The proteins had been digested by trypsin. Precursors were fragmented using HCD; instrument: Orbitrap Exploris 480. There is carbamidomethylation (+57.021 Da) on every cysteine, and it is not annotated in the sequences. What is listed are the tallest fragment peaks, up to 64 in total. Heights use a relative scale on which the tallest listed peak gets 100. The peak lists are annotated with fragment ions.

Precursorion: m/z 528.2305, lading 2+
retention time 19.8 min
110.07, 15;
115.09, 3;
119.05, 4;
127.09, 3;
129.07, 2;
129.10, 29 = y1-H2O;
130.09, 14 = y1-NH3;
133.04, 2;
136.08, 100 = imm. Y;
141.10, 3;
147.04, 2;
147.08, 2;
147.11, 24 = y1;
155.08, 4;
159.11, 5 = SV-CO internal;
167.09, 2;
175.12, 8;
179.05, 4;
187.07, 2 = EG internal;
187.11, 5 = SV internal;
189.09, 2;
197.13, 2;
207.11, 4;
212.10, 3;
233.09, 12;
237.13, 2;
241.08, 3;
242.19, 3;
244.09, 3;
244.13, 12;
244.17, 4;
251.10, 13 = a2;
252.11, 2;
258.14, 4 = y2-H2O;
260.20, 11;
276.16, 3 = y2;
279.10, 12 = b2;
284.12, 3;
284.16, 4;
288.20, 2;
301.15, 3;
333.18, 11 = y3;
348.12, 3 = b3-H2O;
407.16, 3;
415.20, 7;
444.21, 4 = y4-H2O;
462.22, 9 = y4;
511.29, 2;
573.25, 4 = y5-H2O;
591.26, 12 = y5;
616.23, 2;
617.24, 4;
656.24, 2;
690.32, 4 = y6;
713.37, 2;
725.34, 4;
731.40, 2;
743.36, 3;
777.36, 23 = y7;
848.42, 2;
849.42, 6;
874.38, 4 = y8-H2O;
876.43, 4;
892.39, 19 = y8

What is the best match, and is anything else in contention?
YDSVEEGEK, 0.99

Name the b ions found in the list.
b2.

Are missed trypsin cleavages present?
No missed cleavages.

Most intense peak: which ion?
The peak at m/z 136.08 comes from imm. Y, that is, the immonium ion of tyrosine.